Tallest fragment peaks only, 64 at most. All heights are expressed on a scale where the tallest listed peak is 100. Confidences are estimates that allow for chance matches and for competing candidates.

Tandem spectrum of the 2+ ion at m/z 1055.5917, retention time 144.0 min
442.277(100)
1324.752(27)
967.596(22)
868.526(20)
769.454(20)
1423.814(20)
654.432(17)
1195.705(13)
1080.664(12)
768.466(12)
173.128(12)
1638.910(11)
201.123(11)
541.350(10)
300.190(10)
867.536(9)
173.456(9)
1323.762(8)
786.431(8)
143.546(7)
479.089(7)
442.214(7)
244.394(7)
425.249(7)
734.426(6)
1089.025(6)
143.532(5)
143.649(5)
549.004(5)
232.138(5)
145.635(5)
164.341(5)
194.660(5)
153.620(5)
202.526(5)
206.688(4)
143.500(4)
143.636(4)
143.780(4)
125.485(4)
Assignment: SLVATSQVEDLVVN[Deamidated]LVPLGR (almost certain)
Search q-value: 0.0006; Observed mass: 2109.169 Da; Order not fixed by the main ion series: S1-L2, A4-T5, S6-Q7, P17-L18, G19-R20
Annotated peaks:
173.128	a2
201.123	b2
232.138	y2
300.190	b3
425.249	y4-NH3
442.277	y4
541.350	y5
654.432	y6
769.454	y7
786.431	b8
868.526	y8
967.596	y9
1080.664	y10
1195.705	y11
1324.752	y12
1423.814	y13
1638.910	y15

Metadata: Protease: trypsin. Data were collected with HCD fragmentation on Orbitrap Fusion.